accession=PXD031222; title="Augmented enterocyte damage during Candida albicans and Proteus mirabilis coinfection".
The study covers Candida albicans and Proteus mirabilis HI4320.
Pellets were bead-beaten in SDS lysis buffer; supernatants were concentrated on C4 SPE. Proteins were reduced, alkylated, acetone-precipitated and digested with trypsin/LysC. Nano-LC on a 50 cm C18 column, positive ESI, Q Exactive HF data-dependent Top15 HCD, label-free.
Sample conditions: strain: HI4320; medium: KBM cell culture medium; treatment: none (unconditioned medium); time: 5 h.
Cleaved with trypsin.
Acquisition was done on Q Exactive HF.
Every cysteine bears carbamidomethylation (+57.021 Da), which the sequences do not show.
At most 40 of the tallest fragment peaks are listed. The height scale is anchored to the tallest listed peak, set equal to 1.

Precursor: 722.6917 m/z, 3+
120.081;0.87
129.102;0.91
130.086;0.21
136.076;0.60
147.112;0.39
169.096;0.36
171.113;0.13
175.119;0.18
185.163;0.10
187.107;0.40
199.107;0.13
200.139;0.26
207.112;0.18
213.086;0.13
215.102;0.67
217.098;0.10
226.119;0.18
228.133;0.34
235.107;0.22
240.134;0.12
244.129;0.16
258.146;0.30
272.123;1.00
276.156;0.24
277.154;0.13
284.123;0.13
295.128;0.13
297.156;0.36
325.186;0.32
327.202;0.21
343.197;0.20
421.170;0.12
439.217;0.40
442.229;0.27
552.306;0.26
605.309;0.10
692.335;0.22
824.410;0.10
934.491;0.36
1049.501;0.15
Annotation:
ion	m/z
y1 +K	147.112
y2 +E	276.156
y3 +Y	439.217
y4 +L	552.306
y8	934.491
y9 +D	1049.501
b2 +VD	215.102
b3 +G	272.123
y1-H2O	129.102
y1-NH3	130.086
y2-H2O	258.146
a2	187.107
a3	244.129
int. AV	171.113
int. PT	199.107
int. FS-CO	207.112
int. DP	213.086
int. FS-H2O	217.098
int. FS	235.107
int. LY	277.154
int. ADP	284.123
int. PTK	327.202
int. FSAD	421.170
int. DPTK	442.229
immonium F	120.081
immonium Y	136.076
Sequences that fit:
- VDGVFSADPTKDPDAVLYEK 90%
Modifications: none | Chemical formula: C97H148N22O34 | Theoretical neutral mass: 2165.0528 Da | Precursor mass error: +0.2 ppm | Share of listed intensity explained: 74% | Bond coverage: 8 of 19 | Protein: Uridylate kinase (pyrH, B4F2D1) | Observed mass: 2165.053 Da